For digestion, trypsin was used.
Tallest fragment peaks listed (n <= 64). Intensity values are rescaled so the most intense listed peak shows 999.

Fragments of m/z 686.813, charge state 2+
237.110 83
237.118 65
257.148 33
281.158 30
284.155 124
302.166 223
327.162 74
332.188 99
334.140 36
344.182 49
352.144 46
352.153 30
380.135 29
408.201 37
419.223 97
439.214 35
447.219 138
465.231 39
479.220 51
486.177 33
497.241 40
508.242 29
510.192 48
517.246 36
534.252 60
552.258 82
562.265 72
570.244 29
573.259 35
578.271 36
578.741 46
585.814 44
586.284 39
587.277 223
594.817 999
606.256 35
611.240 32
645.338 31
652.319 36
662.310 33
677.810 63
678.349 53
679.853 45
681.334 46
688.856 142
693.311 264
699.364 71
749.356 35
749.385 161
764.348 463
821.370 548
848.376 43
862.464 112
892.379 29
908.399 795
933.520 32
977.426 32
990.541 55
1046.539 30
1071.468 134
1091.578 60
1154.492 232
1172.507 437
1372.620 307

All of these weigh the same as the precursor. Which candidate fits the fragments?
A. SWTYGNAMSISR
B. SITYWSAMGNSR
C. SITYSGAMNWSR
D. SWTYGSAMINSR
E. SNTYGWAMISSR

Answer: C
Matches among the b and y ions: 0 for A, 5 for B, 10 for C, 0 for D and 1 for E.

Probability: 0.99
Peak annotations:
- 284.155: b3-H2O
- 302.166: b3
- 447.219: b4-H2O
- 465.231: b4
- 534.252: b5-H2O
- 552.258: b5
- 562.265: y4
- 662.310: b7-H2O
- 677.810: precursor-H2O++
- 693.311: y5
- 764.348: y6
- 821.370: y7
- 908.399: y8
- 1071.468: y9
- 1154.492: y10-H2O
- 1172.507: y10
- 1372.620: precursor